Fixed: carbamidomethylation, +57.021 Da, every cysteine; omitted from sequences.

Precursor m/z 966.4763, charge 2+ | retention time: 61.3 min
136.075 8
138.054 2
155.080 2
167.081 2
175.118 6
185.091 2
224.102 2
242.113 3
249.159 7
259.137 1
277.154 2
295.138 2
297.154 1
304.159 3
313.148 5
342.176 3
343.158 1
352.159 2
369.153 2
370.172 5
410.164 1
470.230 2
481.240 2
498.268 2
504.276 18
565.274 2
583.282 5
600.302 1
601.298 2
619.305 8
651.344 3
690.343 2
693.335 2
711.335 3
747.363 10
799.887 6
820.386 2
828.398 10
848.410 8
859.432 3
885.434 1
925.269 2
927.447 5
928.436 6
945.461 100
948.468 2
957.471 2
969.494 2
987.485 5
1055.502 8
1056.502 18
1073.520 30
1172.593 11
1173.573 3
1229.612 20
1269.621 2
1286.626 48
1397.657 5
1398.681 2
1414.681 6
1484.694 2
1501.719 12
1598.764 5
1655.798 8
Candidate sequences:
  YLGPSQGGVQPTGADTVER | very strong
Elemental formula: C82H130N24O30 | Intensity explained: 90% | Backbone bonds with an ion: 16 of 18 | From protein: General vesicular transport factor p115 (MEDL_51634, A0A8S3U061) | Position in protein: 7-25 | Organism: Mytilus edulis | Observed mass: 1930.938 Da | Residues the ladder does not order: Y1-L2, T16-V17
Peak assignments: y1 (175.12) | y2 (304.16) | y4 (504.28) | y5 (619.31) | y6 (690.34) | y7 (747.36) | y8 (848.41) | y9 (945.46) | y10 (1073.52) | y11 (1172.59) | y12 (1229.61) | y13 (1286.63) | y14 (1414.68) | y15 (1501.72) | y16 (1598.76) | y16(2+) (799.89) | y17 (1655.80) | y17(2+) (828.40) | b2 (277.15) | b9 (859.43) | b10 (987.49) | y5-H2O (601.30) | y9-H2O (927.45) | y9-NH3 (928.44) | y10-H2O (1055.50) | y10-NH3 (1056.50) | y13-NH3 (1269.62) | y14-NH3 (1397.66) | y15-NH3 (1484.69) | a2 (249.16) | p-H2O(2+) (957.47) | internal GP (155.08) | internal PS-H2O (167.08) | internal PS (185.09) | internal GPS-H2O (224.10) | internal GPS (242.11) | internal PSQ-H2O (295.14) | internal PSQ (313.15) | internal QGGV (342.18) | internal GPSQ (370.17) | immonium Y (136.08)

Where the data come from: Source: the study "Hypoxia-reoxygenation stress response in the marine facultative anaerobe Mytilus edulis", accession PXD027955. This sample is of Mytilus edulis origin. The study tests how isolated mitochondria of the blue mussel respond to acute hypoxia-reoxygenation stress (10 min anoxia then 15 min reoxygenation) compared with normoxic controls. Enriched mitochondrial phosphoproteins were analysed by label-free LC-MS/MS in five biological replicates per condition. The sample: material: digestive gland mitochondria; extract: phosphoprotein enrichment; treatment: normoxic control. The protein sample was treated with trypsin for digestion. The data come from Q Exactive.